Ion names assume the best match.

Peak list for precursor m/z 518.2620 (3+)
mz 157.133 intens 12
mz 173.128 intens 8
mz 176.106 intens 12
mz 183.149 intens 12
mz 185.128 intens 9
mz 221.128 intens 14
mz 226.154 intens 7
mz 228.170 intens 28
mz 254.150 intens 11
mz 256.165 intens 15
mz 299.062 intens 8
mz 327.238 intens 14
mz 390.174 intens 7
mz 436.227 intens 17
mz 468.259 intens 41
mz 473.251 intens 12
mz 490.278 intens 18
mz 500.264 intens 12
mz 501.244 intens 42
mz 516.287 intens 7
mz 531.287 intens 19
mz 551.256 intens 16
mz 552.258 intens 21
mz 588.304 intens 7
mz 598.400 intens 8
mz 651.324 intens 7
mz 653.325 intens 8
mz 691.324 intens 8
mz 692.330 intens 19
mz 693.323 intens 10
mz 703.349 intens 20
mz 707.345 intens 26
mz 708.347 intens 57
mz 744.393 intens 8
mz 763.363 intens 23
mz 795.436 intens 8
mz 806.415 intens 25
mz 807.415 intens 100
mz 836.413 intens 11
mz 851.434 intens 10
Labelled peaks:
- 708.347: y(6)
- 836.413: y(8) +AG
- 531.287: y(10)++ +PK
- 588.304: y(11)++ +N
- 703.349: y(13)++ +TE
- 691.324: y(6)-NH3
- 221.128: a(2)
Potential peptides: {"FTENPKAGDEFVAK": "90%"}
PTMs: none
Monoisotopic mass: 1551.7569 Da
Error: +4.7 ppm
Share of listed intensity explained: 19%
Cleavages seen: 5 of 13
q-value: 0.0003
Neutral mass: 1551.764 Da
Residues whose order the peaks leave open: T2-E3, P5-K6, A7-G8, D9-K14

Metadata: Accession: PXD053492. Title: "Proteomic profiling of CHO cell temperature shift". Organism: Cricetulus griseus. The protease here was trypsin. Acquisition: HCD on Orbitrap Eclipse.